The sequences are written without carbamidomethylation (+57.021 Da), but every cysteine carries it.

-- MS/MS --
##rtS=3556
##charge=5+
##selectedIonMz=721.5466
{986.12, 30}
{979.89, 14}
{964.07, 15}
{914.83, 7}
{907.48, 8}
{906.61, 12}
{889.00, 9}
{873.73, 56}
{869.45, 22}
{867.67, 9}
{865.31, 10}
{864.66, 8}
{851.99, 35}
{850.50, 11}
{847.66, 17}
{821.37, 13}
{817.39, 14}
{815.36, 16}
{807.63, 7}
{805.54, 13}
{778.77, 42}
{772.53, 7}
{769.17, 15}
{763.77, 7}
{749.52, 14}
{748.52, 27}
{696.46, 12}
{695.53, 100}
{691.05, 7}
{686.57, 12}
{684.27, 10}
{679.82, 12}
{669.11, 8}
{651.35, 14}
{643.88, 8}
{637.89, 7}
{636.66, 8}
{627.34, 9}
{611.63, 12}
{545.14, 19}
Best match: LSEFHTPEDSQSCKPLGGPFPAWETGPPELHR
Reliability: strong
Formula: C161H235N43O50S; Monoisotopic mass: 3602.6889 Da; Mass error: +2.1 ppm; Matched intensity: 50%; Bond coverage: 12 of 31; Source protein: Sorbin and SH3 domain containing 1 (Sorbs1, A0A5F8MPJ2); Residues: 1064-1095; Species: Mus musculus; Stretches of unproven order: L1-T6, P7-S10, S12-K14, P15-G18, P21-A22, W23-E24, P28-R32
Fragment annotation: y5 (651.35), y6 (748.52), y7 (805.54), y8 (906.61), y10++ (611.63), y12++ (695.53), y13++ (769.17), y18++ (979.89), y21+++ (778.77), y22+++ (821.37), y26+++ (964.07), b11++ (636.66), b18++ (986.12), y6 isotope (749.52), y8 isotope (907.48)

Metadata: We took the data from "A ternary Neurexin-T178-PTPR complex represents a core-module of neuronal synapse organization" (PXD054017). The study's record names Mus musculus and Rattus norvegicus. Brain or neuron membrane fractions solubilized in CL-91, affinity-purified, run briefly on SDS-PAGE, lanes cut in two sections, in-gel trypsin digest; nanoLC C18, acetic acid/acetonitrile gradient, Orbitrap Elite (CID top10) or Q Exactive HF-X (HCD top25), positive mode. Conditions of this sample: material: brain membrane fraction; treatment: affinity purification with anti-RTN4R; method: Orbitrap Elite, CID top10. Proteolytic enzyme: trypsin. The fragment scans are low resolution (about ±0.5 m/z).